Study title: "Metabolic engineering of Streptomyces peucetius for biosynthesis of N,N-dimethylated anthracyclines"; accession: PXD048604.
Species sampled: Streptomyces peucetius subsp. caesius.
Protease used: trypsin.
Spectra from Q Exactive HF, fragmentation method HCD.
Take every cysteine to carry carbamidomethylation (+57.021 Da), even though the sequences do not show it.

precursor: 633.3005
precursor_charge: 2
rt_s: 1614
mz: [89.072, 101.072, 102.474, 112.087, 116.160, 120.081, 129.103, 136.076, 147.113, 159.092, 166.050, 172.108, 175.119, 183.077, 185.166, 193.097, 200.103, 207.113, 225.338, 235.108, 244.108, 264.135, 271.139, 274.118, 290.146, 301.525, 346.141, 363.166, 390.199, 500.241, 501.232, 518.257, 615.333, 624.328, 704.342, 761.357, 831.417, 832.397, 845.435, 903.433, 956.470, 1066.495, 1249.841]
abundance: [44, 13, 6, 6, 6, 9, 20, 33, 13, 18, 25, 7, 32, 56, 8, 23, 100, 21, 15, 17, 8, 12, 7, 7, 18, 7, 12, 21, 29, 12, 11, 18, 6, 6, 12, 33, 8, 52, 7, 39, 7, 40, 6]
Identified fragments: 147.113 is y1 | 390.199 is y4 | 518.257 is y5 | 704.342 is y6 | 761.357 is y7 | 832.397 is y8 | 903.433 is y9 | 1066.495 is y10 | 200.103 is b2 | 363.166 is b3 | 129.103 is y1-18 | 500.241 is y5-18 | 501.232 is y5-17 | 183.077 is b2-17 | 346.141 is b3-17 | 172.108 is a2 | 207.113 is internal-YA-28 | 235.108 is internal-YA | 244.108 is internal-GW | 101.072 is imm(Q) | 136.076 is imm(Y) | 159.092 is imm(W)
Likeliest peptide: AQYAAGWQGGEK
Confidence: almost certain
Mods: none | Formula: C56H80N16O18 | Calculated monoisotopic mass: 1264.5836 Da | Precursor mass error: +2.2 ppm | Matched intensity: 69% | Source protein: Glucose-6-phosphate 1-dehydrogenase (zwf, A0ABY6I145) | Location: 326-337 | Organism: Streptomyces peucetius | Precursor neutral mass: 1264.586 Da | Order taken from the database: A1-Q2, G9-E11